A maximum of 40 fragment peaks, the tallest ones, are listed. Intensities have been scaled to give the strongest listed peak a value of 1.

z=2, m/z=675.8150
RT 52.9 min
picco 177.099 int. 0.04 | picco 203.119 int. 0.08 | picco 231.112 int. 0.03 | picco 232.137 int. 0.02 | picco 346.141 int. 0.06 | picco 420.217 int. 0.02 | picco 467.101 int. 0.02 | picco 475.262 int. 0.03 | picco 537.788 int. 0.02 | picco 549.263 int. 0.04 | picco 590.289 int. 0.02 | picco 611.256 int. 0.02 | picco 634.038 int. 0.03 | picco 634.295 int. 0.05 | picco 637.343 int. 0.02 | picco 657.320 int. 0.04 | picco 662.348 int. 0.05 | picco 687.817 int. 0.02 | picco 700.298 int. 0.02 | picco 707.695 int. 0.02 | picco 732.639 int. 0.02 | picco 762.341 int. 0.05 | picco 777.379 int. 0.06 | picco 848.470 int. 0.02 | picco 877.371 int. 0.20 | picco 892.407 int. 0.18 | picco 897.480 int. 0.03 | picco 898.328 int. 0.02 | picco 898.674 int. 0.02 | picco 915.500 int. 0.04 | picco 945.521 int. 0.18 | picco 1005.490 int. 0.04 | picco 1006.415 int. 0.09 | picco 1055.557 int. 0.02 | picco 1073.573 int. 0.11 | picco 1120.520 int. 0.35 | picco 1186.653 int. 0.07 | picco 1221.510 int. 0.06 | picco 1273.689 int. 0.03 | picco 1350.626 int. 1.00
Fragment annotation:
a2+	203.119
b2+	231.112
y2+	232.137
b3+	346.141
y4+	420.217
y5+	549.263
y6+	662.348
y7+	777.379
y8+	892.407
y9+	1005.490
y10+	1120.520
parent+	1350.626
Match: MVDIDDIESTGR - almost certain, 99%
Molecular formula: C54H91N15O23S
Monoisotopic mass: 1349.6133 Da
Precursor error: +1.6 ppm
Backbone bonds with an ion: 8 of 11
Observed mass: 1349.615 Da
Stretches of unproven order: M1-V2, S9-T10, G11-R12

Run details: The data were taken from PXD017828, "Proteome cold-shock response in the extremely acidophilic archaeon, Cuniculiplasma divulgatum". Material from Cuniculiplasma divulgatum was analysed. Conditions of this sample: strain: S5 (JCM 30642T); material: cells; medium: modified DSMZ medium 88. Cleavage enzyme: trypsin.